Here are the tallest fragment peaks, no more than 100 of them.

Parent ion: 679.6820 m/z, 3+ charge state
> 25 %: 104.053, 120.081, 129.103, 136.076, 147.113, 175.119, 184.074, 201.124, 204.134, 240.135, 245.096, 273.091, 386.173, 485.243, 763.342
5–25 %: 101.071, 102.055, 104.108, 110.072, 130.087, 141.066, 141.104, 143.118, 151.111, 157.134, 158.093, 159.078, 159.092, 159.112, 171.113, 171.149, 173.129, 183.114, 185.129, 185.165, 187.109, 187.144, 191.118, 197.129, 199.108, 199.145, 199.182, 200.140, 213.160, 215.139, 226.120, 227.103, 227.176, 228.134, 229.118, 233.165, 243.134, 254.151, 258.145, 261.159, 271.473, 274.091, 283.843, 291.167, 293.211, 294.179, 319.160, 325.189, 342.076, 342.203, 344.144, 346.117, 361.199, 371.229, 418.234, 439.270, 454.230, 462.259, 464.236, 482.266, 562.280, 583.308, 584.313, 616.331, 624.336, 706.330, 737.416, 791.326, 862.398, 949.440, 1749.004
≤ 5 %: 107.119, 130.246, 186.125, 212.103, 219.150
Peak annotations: 147.113 -> y1 | 204.134 -> y2 | 319.160 -> y3 | 418.234 -> y4 | 763.342 -> y7 | 862.398 -> y8 | 949.440 -> y9 | 159.078 -> b2 | 258.145 -> b3 | 371.229 -> b4 | 129.103 -> y1-H2O | 130.087 -> y1-NH3 | 186.125 -> y2-H2O | 187.109 -> y2-NH3 | 141.066 -> b2-H2O | 240.135 -> b3-H2O | 482.266 -> b5-H2O | 342.203 -> int(VLE) | 346.117 -> int(GC(cam)Q) | 101.071 -> imm. Q | 102.055 -> imm. E | 120.081 -> imm. F
Best candidate: GTVLEVLGTAFSVGC(cam)QVDGK
Confidence: 0.99
Modified residues: carbamidomethylation on C15 | Molecular formula: C88H145N23O30S | Theoretical neutral mass: 2036.0248 Da | Precursor error: -0.3 ppm | Intensity explained: 31% | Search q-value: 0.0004 | Taxon: Neurospora crassa

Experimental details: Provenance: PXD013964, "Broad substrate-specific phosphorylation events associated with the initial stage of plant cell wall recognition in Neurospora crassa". The sample under study is from Neurospora crassa. The sample: strain: FGSC 2489; genotype: wild type; medium: Vogel's salts, pre-grown on 2% sucrose; treatment: cellobiose; dose: 0.5%; time: 2 minute. The enzyme used for digestion was trypsin. Analysis was carried out on Q Exactive.